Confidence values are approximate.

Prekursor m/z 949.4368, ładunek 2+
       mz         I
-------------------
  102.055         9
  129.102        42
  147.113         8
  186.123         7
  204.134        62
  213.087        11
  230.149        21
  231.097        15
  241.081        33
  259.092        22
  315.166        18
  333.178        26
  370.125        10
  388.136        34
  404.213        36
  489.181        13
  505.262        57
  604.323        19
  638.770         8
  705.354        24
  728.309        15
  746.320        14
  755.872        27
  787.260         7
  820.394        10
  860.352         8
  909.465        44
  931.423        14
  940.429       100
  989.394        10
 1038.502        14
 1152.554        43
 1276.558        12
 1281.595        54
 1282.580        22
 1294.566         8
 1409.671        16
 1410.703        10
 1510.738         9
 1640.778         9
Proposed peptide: [+42.0106]-SEETKENEGFTVTAEGK
Reliability: 0.99
Modifications: acetylation on the N-terminus; Calculated monoisotopic mass: 1896.8589 Da; Bonds covered: 13 of 16; Source protein: Complement C3 (C3, P01024); Taxon: Homo sapiens; Neutral mass: 1896.859 Da; Stretches of unproven order: S1-E2, G9-T11
Fragment annotation:
* 102.055 = a1
* 129.102 = y1-18
* 147.113 = y1
* 186.123 = y2-18
* 204.134 = y2
* 230.149 = int TK
* 231.097 = a2
* 241.081 = b2-18
* 259.092 = b2
* 315.166 = y3-18
* 333.178 = y3
* 370.125 = b3-18
* 388.136 = b3
* 404.213 = y4
* 489.181 = b4
* 505.262 = y5
* 604.323 = y6
* 638.770 = b11-18^2
* 705.354 = y13^2
* 728.309 = b6-18
* 746.320 = b6
* 755.872 = y14^2
* 820.394 = y15^2
* 860.352 = b7
* 909.465 = y9
* 940.429 = p-18^2
* 989.394 = b8
* 1038.502 = y10
* 1152.554 = y11
* 1281.595 = y12
* 1409.671 = y13
* 1510.738 = y14

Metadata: Organism: Homo sapiens. The protein sample was treated with trypsin for digestion. Which fragmentation method? HCD.